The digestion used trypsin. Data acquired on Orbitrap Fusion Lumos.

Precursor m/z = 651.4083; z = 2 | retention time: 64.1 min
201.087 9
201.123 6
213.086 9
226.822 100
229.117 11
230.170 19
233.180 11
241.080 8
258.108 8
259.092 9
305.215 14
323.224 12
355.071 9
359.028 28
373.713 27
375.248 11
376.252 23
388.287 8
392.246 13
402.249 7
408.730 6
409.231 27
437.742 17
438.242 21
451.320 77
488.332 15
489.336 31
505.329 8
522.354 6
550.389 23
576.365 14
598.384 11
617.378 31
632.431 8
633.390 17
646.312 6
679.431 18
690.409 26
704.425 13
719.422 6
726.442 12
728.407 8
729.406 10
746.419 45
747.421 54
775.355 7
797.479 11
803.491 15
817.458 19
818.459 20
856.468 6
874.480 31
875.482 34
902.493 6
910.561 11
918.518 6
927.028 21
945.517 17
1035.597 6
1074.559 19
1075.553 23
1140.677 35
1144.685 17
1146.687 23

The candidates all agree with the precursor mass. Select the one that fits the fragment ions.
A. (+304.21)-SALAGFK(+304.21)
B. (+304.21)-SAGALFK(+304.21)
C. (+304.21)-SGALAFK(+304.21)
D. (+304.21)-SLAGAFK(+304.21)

Answer: D ((+304.21)-SLAGAFK(+304.21)). How many b and y ions does each candidate match? 7 for A, 5 for B, 6 for C and 10 for D.

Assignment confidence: 99%
What each peak is: 305.215 -> whole tag, 392.246 -> b1, 451.320 -> y1, 505.329 -> b2, 576.365 -> b3, 598.384 -> y2, 633.390 -> b4, 704.425 -> b5, 726.442 -> y4, 797.479 -> y5, 910.561 -> y6
Likely interfering peptide: (+304.21)-ALSNPDLYEGDGELR (3+, m/z 651.67): 489.336 -> b2, 646.312 -> y6, 690.409 -> b4, 775.355 -> y7, 902.493 -> b6